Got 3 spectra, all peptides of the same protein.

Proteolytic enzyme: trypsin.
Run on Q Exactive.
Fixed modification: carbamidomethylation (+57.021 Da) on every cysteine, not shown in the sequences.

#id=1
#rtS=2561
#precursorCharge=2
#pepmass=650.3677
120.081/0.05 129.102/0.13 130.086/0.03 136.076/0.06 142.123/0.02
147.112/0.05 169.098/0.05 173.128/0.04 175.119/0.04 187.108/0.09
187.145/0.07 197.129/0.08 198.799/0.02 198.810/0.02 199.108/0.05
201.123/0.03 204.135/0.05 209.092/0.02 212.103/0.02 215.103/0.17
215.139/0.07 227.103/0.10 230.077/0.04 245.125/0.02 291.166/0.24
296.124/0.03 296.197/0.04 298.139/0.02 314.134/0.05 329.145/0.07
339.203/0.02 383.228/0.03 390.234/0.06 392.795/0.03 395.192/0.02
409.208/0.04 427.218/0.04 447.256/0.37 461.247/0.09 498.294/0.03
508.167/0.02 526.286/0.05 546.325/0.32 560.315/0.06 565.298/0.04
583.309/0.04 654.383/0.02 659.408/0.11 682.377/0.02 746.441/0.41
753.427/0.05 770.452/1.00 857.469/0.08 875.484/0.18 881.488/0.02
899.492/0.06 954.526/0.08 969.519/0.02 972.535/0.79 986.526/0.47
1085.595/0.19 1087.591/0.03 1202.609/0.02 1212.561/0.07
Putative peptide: LTVSEPLVTGQR, high
Identified fragments:
175.119,y1
187.145,a2
197.129,b2-H2O
215.139,b2
296.124,internal-SEP-H2O
296.197,b3-H2O
314.134,internal-SEP
383.228,b4-H2O
427.218,internal-SEPL
461.247,y4
560.315,y5
753.427,y7-NH3
770.452,y7
881.488,y8-H2O
899.492,y8
986.526,y9
1085.595,y10
Looks chimeric with: VDNPESLVGVSGK (2+, m/z 650.84): y1 147.112, y2 204.135, b2 215.103, y3 291.166, b3 329.145, y4 390.234, y5 447.256, y6 546.325, y7 659.408, y8 746.441, y9 875.484, y10 972.535

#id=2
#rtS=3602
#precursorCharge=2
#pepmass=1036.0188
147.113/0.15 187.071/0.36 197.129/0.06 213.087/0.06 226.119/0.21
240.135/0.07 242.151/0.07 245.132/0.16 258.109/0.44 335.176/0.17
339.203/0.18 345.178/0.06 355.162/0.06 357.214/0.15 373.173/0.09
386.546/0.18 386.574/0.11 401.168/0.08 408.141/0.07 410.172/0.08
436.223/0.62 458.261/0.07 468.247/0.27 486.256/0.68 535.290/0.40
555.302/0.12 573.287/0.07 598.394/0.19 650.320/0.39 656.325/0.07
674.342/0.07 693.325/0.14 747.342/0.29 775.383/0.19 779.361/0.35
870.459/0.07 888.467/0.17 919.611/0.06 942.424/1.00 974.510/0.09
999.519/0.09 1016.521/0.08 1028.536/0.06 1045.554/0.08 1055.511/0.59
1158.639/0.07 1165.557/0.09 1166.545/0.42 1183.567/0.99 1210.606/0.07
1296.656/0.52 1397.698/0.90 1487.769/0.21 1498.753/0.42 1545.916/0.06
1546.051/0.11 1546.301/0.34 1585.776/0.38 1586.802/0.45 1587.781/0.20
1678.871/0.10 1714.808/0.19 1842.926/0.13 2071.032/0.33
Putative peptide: LDKESTTIQIYEDVTGMK, high
Identified fragments:
147.113,y1
242.151,internal-IQ
335.176,y3
339.203,b3-H2O
345.178,internal-KES
355.162,internal-DKE-H2O
357.214,b3
373.173,internal-DKE
408.141,internal-YED
436.223,y4
458.261,a4
468.247,b4-H2O
486.256,b4
535.290,y5
573.287,b5
650.320,y6
656.325,b6-H2O
674.342,b6
775.383,b7
779.361,y7
870.459,b8-H2O
888.467,b8
942.424,y8
1016.521,b9
1055.511,y9
1165.557,y10-H2O
1166.545,y10-NH3
1183.567,y10
1296.656,y11
1397.698,y12
1498.753,y13
1585.776,y14
1714.808,y15
1842.926,y16
2071.032,prec

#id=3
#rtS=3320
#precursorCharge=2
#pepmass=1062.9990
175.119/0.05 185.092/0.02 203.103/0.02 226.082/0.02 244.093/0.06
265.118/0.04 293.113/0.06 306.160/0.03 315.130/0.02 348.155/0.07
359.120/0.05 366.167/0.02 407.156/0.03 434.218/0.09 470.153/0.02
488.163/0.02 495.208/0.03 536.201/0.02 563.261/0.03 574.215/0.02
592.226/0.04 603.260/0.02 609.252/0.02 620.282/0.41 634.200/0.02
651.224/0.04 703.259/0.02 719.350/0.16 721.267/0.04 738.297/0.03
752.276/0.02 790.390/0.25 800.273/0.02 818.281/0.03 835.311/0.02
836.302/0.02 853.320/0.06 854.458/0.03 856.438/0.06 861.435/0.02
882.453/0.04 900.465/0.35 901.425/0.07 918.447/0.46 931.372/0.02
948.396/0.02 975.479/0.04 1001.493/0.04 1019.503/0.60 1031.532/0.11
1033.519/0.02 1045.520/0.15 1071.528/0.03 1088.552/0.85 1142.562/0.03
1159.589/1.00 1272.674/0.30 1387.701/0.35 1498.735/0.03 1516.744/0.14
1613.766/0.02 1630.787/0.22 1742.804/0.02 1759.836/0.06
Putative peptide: TTYENEDIAGIQAVGEQMR, high
Identified fragments:
175.119,y1
185.092,b2-H2O
203.103,b2
226.082,internal-EN-H2O
244.093,internal-EN
265.118,internal-TY
293.113,internal-YE
306.160,y2
315.130,internal-GEQ
348.155,b3-H2O
359.120,internal-NED
366.167,b3
407.156,internal-YEN
434.218,y3
488.163,internal-ENED
495.208,b4
536.201,internal-YENE
563.261,y4
592.226,b5-NH3
603.260,y5-NH3
609.252,b5
620.282,y5
719.350,y6
721.267,b6-NH3
738.297,b6
790.390,y7
835.311,b7-H2O
836.302,b7-NH3
853.320,b7
901.425,y8-NH3
918.447,y8
948.396,b8-H2O
1031.532,y9
1071.528,y10-NH3
1088.552,y10
1142.562,y11-NH3
1159.589,y11
1272.674,y12
1387.701,y13
1498.735,y14-H2O
1516.744,y14
1613.766,y15-NH3
1630.787,y15
1742.804,y16-NH3
1759.836,y16

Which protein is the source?
V-type ATP synthase alpha chain (atpA, A0A0B7GUZ0, Treponema phagedenis).

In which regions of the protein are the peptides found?
LDKESTTIQIYEDVTGMK (45-62), LTVSEPLVTGQR (211-222), TTYENEDIAGIQAVGEQMR (564-582).

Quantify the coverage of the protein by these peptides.
Of 597 residues, they cover 49 (8%).